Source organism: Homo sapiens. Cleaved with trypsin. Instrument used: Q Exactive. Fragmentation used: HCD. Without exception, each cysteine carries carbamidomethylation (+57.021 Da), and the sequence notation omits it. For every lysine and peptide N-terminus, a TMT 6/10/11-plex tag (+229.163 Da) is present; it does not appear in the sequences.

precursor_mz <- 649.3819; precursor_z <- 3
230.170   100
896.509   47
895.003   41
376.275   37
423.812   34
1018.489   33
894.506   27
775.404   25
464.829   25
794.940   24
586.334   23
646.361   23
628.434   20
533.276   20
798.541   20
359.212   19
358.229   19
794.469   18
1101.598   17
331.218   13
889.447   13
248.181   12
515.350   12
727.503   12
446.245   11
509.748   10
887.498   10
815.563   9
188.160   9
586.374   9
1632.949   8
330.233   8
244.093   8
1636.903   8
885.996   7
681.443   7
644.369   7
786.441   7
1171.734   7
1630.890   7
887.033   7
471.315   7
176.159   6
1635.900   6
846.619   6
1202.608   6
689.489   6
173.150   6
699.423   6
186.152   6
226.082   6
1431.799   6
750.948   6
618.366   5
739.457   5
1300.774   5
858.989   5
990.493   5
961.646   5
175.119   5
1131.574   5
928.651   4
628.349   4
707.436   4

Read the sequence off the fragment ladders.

The precursor has m/z 649.3819 and charge 3+, which gives a neutral mass of 1945.124 Da.

From a start of water plus a proton (19.018), the y ions read from the C-terminal end:
y1 376.275: +357.257 = K(+229.16)
y? 815.563: +439.288 = a gap of unknown composition
y? 928.651: +113.088 = L/I
y? 1171.734: +243.083 = perhaps D + Q, or E + N, or G + W (order unknown)
y? 1300.774: +129.040 = E
MH+ minus the last y ion: 645.36 = a gap of unknown composition

b-ion series, N-terminus onward, starting at 1.007 (a proton):
b1 359.212: +358.205 = E with the terminal +229.16
b2 446.245: +87.033 = S
b3 533.276: +87.031 = S
b4 646.361: +113.085 = L/I
b5 775.404: +129.043 = E
b6 889.447: +114.043 = N
b7 1018.489: +129.042 = E
b8 1131.574: +113.085 = L/I
b9 1202.608: +71.034 = A

Between the cleavages of b 1202.608 and y 376.275, by the precursor mass: 368.26 = a gap of unknown composition

Sequence with mass gaps: ESSLENELA[368.26 Da]K. I and L are not distinguished.

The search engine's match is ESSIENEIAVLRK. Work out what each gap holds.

368.26 = VLR (calculated 368.254)
Its calculated mass is 1945.125 Da, and the precursor gives 1945.124.

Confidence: confident
Peak annotations: 226.082 = internal EN-H2O; 230.170 = tag ion; 244.093 = internal EN; 331.218 = a1; 359.212 = b1; 376.275 = y1; 446.245 = b2; 464.829 = y6++; 515.350 = y2-NH3; 533.276 = b3; 586.374 = y8++; 618.366 = a4; 628.349 = b4-H2O; 628.434 = y3-NH3; 646.361 = b4; 707.436 = y10++; 727.503 = y4-NH3; 750.948 = y11++; 775.404 = b5; 794.469 = y12++; 798.541 = y5-NH3; 815.563 = y5; 889.447 = b6; 928.651 = y6; 990.493 = a7; 1018.489 = b7; 1131.574 = b8; 1171.734 = y8; 1202.608 = b9; 1300.774 = y9
Further peaks fit a co-eluting peptide: QIDLSTVDLKK [z=3] - 471.315 = b2; 699.423 = b4; 846.619 = y3; 887.498 = b6; 961.646 = y4; 1101.598 = b8